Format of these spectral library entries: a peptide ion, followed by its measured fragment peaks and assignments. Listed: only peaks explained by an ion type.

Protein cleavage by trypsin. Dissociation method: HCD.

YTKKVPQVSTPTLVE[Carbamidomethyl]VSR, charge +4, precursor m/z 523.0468
158.092 <4%> [y1-NH3+]
159.113 <6%> [int. VS-CO]
171.113 <8%> [int. TP-CO]
175.119 <18%> [y1+]
181.097 <9%> [int. TP-H2O]
187.108 <4%> [int. VS]
199.108 <5%> [int. TP]
226.118 <16%> [int. PQ]
237.123 <8%> [a2+]
245.124 <8%> [y2-NH3+]
258.144 <11%> [int. VE[Carbamidomethyl]-CO]
262.151 <21%> [y2+]
265.120 <5%> [b2+]
265.140 <6%> [y4-H2O++]
274.145 <7%> [y4++]
286.140 <9%> [int. VE[Carbamidomethyl]]
323.679 <26%> [y5++]
325.187 <8%> [int. VPQ]
361.219 <53%> [y3+]
380.223 <7%> [y6++]
516.297 <3%> [b9++]
518.544 <12%> [p-H2O++++]
518.794 <24%> [p-NH3++++]
547.283 <100%> [y4+]
557.815 <7%> [b10-H2O++]
566.821 <24%> [b10++]
576.989 <3%> [b15+++]
577.320 <4%> [b15+++ isotope]
620.375 <10%> [b5+]
646.351 <59%> [y5+]
656.866 <26%> [b12-H2O++]
657.368 <26%> [b12-H2O++ isotope]
665.871 <42%> [b12++]
713.408 <12%> [b13-H2O++]
722.413 <43%> [b13++]
759.434 <16%> [y6+]
771.948 <20%> [b14++]
772.449 <27%> [b14++ isotope]
864.979 <4%> [b15++]
1132.637 <5%> [b10+]
Estimated confidence: probable, 90%

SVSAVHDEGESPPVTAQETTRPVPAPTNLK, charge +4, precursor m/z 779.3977
157.097 <5%> [int. SP-CO]
159.112 <32%> [a2+]
167.081 <3%> [int. SP-H2O]
169.133 <11%> [int. PV-CO]
185.092 <5%> [int. SP]
187.107 <11%> [b2+]
197.128 <5%> [int. PV]
253.093 <5%> [int. HD]
260.197 <3%> [y2+]
294.181 <4%> [int. PPV]
313.151 <4%> [int. PTN]
327.166 <4%> [b4-H2O+]
506.224 <3%> [b10++]
540.730 <5%> [b11-H2O++]
549.738 <7%> [b11++]
572.338 <7%> [y5+]
581.305 <6%> [b6+]
589.260 <5%> [b12-H2O++]
598.265 <9%> [b12++]
640.687 <3%> [y18+++]
647.877 <3%> [y12++]
648.378 <4%> [y12++ isotope]
673.039 <100%> [y19+++]
696.331 <7%> [b7+]
702.051 <9%> [y20+++]
712.398 <3%> [y13++]
740.430 <10%> [y7+]
774.895 <8%> [p-H2O++++]
775.143 <8%> [p-NH3++++]
776.428 <6%> [y14++]
776.926 <7%> [y14++ isotope]
811.945 <9%> [y15++]
825.364 <5%> [b8+]
862.468 <24%> [y16++]
882.394 <4%> [b9+]
912.004 <11%> [y17++]
952.024 <3%> [y18-NH3++]
960.528 <51%> [y18++]
976.826 <13%> [y28+++]
1009.054 <13%> [y19++]
1009.555 <18%> [y19++ isotope]
1011.432 <16%> [b10+]
1052.571 <4%> [y20++]
1080.455 <23%> [b11-H2O+]
1098.467 <52%> [b11+]
Estimated confidence: confident, 99%

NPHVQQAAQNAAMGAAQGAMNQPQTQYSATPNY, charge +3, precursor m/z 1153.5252
184.108 <5%> [a2+]
212.103 <30%> [b2+]
226.118 <6%> [int. QP]
230.113 <6%> [int. QT]
243.108 <3%> [int. QN]
257.124 <6%> [int. QQ]
260.106 <3%> [int. AMG]
279.097 <5%> [y2-NH3+]
296.123 <13%> [y2+]
327.166 <4%> [int. PQT]
365.193 <3%> [int. HVQ]
376.150 <13%> [y3-NH3+]
393.176 <100%> [y3+]
455.225 <6%> [int. QPQT]
494.223 <17%> [y4+]
580.285 <7%> [b11++]
607.286 <3%> [b12-NH3++]
615.802 <6%> [b12++]
618.288 <4%> [int. PQTQY]
681.322 <6%> [b13++]
704.347 <4%> [b6+]
709.831 <5%> [b14++]
745.348 <7%> [b15++]
775.385 <5%> [b7+]
780.866 <6%> [b16++]
815.357 <3%> [y7+]
844.899 <5%> [b17++]
846.420 <6%> [b8+]
908.929 <5%> [b19++]
1088.516 <4%> [b10+]
1095.498 <14%> [b22++]
1147.528 <4%> [p-H2O+++]
1159.558 <5%> [b11+]
1230.595 <7%> [b12+]
1269.570 <11%> [y11+]
1361.634 <7%> [b13+]
1404.141 <5%> [b27++]
1483.173 <7%> [b29++]
1489.683 <5%> [b15+]
1511.673 <3%> [y13+]
1525.181 <9%> [b30-NH3++]
1533.695 <35%> [b30++]
1560.727 <3%> [b16+]
1688.788 <3%> [b17+]
Estimated confidence: confident, 99%

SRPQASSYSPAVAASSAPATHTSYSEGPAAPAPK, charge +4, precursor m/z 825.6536
169.097 <31%> [int. PA]
226.118 <6%> [int. PQ]
226.154 <7%> [y2-H2O+]
227.113 <6%> [b2-NH3+]
244.141 <6%> [b2+]
244.165 <47%> [y2+]
256.128 <7%> [int. SPA]
268.165 <10%> [int. PAV]
326.194 <8%> [y7++]
339.203 <6%> [int. PAVA]
412.254 <32%> [y4+]
473.721 <10%> [b9-H2O++]
482.727 <12%> [b9++]
483.291 <7%> [y5+]
522.247 <7%> [b10-H2O++]
531.253 <13%> [b10++]
566.771 <34%> [b11++]
607.300 <5%> [b12-H2O++]
616.305 <39%> [b12++]
627.320 <6%> [b6+]
642.818 <6%> [b13-H2O++]
651.380 <15%> [y7+]
651.823 <43%> [b13++]
687.342 <33%> [b14++]
708.405 <16%> [y8+]
714.351 <12%> [b7+]
730.858 <21%> [b15++]
757.366 <5%> [y15++]
765.369 <12%> [b16-H2O++]
779.386 <10%> [y25+++]
800.887 <21%> [b17-H2O++]
809.893 <10%> [b17++]
821.148 <8%> [p-H2O++++]
821.400 <16%> [p-NH3++++]
821.648 <14%> [p-NH3++++ isotope]
832.405 <7%> [y17-H2O++]
841.410 <64%> [y17++]
849.417 <6%> [b18-H2O++]
876.929 <21%> [y18++]
877.424 <36%> [y18++ isotope]
920.445 <32%> [y19++]
924.476 <7%> [y10+]
936.450 <10%> [a9+]
946.436 <23%> [b9-H2O+]
963.961 <50%> [y20++]
964.454 <100%> [b9+]
990.472 <7%> [y21-H2O++]
999.478 <48%> [y21++]
1034.997 <37%> [y22++]
1104.542 <13%> [a11+]
1132.534 <43%> [b11+]
1168.569 <7%> [y25++]
1174.570 <9%> [y12+]
1231.603 <9%> [b12+]
1275.619 <11%> [y13+]
1412.678 <6%> [y14+]
Estimated confidence: confident, 99%